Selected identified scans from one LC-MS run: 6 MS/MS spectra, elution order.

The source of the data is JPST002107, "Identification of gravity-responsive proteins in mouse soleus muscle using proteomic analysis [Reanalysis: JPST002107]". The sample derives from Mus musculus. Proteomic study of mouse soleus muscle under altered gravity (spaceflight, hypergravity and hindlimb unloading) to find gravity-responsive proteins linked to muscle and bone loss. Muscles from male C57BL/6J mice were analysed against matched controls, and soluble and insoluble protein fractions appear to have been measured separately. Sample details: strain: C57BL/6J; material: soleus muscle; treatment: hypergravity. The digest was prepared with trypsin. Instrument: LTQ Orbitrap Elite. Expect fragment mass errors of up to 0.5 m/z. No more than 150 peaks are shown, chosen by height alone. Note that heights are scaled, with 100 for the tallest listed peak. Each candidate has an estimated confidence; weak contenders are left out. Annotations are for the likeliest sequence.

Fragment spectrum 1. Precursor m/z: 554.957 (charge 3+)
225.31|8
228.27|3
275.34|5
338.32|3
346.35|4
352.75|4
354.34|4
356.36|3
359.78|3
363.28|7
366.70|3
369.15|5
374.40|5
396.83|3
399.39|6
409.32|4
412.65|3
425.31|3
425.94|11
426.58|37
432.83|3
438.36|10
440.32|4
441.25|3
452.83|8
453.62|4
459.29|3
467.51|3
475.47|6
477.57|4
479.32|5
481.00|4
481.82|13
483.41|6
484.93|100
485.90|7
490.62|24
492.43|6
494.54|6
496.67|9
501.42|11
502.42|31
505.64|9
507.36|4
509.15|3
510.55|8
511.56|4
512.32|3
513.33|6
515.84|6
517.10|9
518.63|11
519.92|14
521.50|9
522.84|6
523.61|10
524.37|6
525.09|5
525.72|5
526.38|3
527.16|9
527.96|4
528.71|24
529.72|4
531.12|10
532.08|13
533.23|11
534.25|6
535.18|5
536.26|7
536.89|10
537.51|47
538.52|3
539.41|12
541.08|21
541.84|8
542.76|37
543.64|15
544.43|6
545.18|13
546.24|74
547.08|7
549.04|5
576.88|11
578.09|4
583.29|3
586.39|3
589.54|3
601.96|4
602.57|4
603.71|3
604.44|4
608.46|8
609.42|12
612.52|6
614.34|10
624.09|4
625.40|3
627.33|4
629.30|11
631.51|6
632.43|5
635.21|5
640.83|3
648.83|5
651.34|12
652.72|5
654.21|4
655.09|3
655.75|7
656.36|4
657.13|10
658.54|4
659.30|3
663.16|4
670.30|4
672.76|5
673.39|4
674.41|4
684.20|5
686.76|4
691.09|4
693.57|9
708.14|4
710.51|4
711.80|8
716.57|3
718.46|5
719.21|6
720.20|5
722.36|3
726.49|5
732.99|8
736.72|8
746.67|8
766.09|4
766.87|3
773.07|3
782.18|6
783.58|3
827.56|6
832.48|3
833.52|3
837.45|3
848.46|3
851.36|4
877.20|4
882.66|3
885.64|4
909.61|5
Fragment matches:
521.50 y4
425.94 y8++
519.92 y10++ +TS
625.40 b6
726.49 b7 +T
528.71 b11++
426.58 b9-H2O++
Proposed peptide: NIQVGLTSGGQSFQAR
ID confidence: good, 90%
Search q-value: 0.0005
Source protein: Isoform 2 of Zinc finger protein 652 (Znf652, Q5DU09-2)
Order not fixed by the main ion series: N1-L6, G9-Q11, F13-R16

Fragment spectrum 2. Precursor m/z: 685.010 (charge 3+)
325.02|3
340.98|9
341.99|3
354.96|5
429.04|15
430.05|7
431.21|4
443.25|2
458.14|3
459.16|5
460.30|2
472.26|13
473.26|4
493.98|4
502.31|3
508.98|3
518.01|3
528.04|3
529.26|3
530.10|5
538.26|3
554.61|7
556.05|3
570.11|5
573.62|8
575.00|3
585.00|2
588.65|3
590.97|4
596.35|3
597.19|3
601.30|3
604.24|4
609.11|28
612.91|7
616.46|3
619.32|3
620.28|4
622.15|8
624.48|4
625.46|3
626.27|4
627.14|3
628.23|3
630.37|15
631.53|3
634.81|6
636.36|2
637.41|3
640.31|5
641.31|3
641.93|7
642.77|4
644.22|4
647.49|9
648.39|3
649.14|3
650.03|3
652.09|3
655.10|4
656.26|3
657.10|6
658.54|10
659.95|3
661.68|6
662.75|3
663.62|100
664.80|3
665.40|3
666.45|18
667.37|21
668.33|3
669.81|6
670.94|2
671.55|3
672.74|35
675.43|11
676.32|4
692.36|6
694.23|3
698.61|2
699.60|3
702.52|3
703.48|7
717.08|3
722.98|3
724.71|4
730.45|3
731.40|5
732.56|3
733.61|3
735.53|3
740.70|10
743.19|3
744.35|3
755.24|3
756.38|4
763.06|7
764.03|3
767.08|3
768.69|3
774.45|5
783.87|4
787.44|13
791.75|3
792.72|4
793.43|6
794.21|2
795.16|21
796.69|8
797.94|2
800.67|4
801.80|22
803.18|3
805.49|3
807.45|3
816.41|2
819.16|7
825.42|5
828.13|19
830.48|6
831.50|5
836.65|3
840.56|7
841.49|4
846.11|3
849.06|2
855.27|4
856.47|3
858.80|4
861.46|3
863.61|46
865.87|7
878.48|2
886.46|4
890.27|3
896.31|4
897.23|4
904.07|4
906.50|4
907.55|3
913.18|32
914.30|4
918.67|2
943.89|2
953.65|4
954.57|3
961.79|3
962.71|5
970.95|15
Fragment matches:
730.45 y6
828.13 y13++
863.61 y14++ +A
913.18 y15++ +V
609.11 y15+++
970.95 y16++ +D
647.49 y16+++
Proposed peptide: IDVAEEEKYDMEVKVQK
ID confidence: firm, 99%
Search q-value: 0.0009
Source protein: Troponin I, fast skeletal muscle (Tnni2, P13412)
Order not fixed by the main ion series: E5-M11, E12-K17

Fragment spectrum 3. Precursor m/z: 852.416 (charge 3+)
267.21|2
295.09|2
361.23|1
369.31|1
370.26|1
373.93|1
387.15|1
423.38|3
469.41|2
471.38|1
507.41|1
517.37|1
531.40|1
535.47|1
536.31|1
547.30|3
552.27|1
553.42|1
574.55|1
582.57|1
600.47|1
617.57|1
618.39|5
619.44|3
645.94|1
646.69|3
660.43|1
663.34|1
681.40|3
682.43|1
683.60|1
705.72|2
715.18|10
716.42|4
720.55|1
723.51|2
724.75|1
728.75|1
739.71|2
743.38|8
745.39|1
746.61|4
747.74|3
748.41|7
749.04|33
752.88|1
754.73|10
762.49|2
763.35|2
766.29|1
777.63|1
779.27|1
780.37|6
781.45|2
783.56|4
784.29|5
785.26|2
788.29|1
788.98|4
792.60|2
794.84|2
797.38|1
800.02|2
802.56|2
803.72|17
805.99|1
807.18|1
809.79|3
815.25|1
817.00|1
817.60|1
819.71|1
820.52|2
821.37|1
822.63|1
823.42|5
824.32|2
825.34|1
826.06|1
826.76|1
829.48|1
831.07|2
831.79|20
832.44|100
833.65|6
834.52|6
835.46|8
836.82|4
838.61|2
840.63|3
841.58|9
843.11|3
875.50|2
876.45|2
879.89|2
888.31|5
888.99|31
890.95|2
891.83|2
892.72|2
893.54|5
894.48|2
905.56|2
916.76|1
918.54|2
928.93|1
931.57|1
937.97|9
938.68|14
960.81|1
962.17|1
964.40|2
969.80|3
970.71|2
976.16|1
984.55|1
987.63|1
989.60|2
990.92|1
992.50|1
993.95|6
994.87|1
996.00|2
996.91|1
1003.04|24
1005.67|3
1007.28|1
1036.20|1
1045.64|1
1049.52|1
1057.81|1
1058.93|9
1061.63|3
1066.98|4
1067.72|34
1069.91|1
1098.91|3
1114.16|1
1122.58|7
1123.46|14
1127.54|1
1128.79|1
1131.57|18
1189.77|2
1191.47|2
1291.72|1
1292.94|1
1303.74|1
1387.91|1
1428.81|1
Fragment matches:
547.30 y5
618.39 y6 +A
746.61 y7 +K
1061.63 y9 +WE
715.18 y12++ +HTE
783.56 y13++ +H
937.97 y16++ +VIP
1066.98 y18++ +EE
754.73 y19+++ +Q
803.72 y20+++ +F
295.09 b2 +FF
423.38 b3 +Q
681.40 b5 +EE
780.37 b6 +V
893.54 b7 +I
267.21 a2
831.79 y14++ or b13-H2O++
619.44 y6 isotope
682.43 b5 isotope
781.45 b6 isotope
894.48 b7 isotope
Proposed peptide: FFQEEVIPHHTEWEKAGEVSR
ID confidence: firm, 99%
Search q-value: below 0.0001
Source protein: Long-chain specific acyl-CoA dehydrogenase, mitochondrial (Acadl, P51174)
Order not fixed by the main ion series: H10-E12, W13-E14, G17-R21

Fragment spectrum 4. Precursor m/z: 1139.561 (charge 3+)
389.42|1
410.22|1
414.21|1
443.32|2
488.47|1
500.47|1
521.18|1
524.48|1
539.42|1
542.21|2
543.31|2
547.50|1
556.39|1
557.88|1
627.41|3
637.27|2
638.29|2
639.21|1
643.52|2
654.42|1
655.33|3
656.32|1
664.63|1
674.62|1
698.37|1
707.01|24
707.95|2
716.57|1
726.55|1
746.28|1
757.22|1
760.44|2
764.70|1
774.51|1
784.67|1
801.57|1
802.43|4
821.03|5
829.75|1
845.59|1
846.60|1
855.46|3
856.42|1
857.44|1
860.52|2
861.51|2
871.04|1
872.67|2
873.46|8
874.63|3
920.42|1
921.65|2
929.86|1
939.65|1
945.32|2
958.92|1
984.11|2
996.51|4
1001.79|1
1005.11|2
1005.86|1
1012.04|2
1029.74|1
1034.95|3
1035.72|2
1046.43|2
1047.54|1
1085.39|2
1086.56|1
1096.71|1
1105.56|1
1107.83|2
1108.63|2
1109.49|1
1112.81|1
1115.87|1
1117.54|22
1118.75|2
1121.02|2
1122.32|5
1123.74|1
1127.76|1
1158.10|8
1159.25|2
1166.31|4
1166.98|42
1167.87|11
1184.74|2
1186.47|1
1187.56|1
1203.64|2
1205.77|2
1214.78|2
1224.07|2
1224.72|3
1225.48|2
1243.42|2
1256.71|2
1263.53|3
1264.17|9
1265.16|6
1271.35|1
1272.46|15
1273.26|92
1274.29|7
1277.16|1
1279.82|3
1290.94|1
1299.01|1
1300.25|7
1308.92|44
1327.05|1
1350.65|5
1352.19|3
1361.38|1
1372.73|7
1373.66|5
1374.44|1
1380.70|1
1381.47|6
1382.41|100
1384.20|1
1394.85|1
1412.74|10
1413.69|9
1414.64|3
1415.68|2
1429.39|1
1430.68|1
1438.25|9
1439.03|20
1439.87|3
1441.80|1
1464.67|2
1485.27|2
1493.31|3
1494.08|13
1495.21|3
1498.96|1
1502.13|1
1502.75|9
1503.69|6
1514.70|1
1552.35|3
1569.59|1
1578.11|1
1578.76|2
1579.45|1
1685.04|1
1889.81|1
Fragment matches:
860.52 y7
1046.43 y9 +GE
1412.74 y12 +HTK
821.03 y14++ +ID
1117.54 y19++
1166.98 y20++ +V
1224.07 y21++ +D
1272.46 y22++ +P
921.65 y24+++ +FA
1438.25 y25++ +I
655.33 b7
802.43 b8 +F
873.46 b9 +A
1122.32 b21++
1372.73 y24-H2O++
1493.31 y26-H2O++
1494.08 y26-NH3++
855.46 b9-H2O
707.01 y12++ or y18-H2O+++
656.32 b7 isotope
856.42 b9-H2O isotope
874.63 b9 isotope
1047.54 y9 isotope
1413.69 y12 isotope
Proposed peptide: GGAEVQIFAPDVPQMHVIDHTKGEPSERESR
ID confidence: firm, 99%
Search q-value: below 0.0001
Order not fixed by the main ion series: G1-Q6, P13-V17, I18-D19, H20-T21, G23-E24, P25-R31

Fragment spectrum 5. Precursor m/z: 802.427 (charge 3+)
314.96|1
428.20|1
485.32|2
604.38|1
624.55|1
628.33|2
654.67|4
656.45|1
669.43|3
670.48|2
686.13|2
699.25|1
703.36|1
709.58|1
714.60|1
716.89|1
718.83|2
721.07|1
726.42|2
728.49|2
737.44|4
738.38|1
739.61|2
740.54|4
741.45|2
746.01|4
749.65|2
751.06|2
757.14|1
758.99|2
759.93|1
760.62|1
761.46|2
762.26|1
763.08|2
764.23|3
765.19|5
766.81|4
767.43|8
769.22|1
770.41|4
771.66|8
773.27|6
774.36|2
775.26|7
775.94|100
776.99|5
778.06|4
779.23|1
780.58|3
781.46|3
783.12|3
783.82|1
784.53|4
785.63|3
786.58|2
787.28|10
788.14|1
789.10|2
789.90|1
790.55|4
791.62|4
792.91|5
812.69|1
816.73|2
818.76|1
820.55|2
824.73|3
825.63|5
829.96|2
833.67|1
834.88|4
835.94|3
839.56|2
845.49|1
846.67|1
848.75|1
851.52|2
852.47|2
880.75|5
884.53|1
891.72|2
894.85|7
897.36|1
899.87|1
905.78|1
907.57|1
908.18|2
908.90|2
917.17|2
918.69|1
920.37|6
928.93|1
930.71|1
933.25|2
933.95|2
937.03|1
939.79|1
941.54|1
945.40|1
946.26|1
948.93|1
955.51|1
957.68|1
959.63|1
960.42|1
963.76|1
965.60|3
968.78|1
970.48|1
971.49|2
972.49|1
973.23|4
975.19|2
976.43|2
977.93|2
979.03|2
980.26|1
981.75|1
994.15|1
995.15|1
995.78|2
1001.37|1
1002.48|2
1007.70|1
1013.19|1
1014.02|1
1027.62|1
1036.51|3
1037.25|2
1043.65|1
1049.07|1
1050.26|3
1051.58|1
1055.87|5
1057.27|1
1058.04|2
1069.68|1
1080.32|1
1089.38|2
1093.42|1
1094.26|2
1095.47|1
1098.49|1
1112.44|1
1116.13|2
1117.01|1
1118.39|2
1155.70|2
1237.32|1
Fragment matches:
737.44 y7
787.28 y14++
908.18 y16++ +LE
1036.51 y18++ +QE
1155.70 b10
834.88 b14++
738.38 y7 isotope
Proposed peptide: GLYQELEHKGRLEDLGAALHR
ID confidence: firm, 99%
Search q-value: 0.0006
Source protein: Inactive ADP-ribosyltransferase ARH2 (Adprhl1, Q8BGK2)
Order not fixed by the main ion series: G1-Y3, Q4-E5, L6-E7, H8-G10, R11-D14, L15-R21

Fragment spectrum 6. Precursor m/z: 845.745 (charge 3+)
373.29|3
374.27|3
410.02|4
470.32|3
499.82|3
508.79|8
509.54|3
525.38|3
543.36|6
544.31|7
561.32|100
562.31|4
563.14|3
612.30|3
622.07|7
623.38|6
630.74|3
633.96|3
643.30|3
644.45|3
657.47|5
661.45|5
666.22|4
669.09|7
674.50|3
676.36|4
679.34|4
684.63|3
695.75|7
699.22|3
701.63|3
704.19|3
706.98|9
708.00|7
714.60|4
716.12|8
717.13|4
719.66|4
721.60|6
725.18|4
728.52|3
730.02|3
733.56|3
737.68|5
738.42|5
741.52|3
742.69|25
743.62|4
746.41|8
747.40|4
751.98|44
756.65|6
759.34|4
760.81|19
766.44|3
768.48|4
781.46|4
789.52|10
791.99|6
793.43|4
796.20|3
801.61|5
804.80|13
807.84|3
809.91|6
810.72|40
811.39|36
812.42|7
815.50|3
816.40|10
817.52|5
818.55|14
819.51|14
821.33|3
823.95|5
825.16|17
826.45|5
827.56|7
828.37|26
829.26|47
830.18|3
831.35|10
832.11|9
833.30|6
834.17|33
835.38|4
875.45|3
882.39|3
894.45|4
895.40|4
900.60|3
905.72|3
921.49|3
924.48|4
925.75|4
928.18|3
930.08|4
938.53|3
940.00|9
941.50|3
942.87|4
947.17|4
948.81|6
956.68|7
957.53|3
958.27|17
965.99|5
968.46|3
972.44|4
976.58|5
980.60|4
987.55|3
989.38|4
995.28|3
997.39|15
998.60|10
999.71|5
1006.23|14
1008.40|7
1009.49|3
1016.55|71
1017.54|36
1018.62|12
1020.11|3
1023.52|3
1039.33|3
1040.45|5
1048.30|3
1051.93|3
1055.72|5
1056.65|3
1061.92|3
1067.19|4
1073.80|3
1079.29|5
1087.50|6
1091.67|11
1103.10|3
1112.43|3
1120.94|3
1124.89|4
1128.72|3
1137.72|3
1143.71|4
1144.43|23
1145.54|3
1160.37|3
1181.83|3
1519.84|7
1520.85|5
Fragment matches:
818.55 y7
1016.55 y9 +PT
1087.50 y10 +A
746.41 b6
1519.84 b13
760.81 b13++
816.40 b7-NH3
747.40 b6 isotope
817.52 b7-NH3 isotope
1017.54 y9 isotope
1520.85 b13 isotope
Proposed peptide: ITDRLFSYTYSTAPTPVMDNSR
ID confidence: good, 90%
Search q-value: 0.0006
Source protein: [Pyruvate dehydrogenase (acetyl-transferring)] kinase isozyme 4, mitochondrial (Pdk4, O70571)
Order not fixed by the main ion series: I1-F6, S7-T12, P14-T15, P16-R22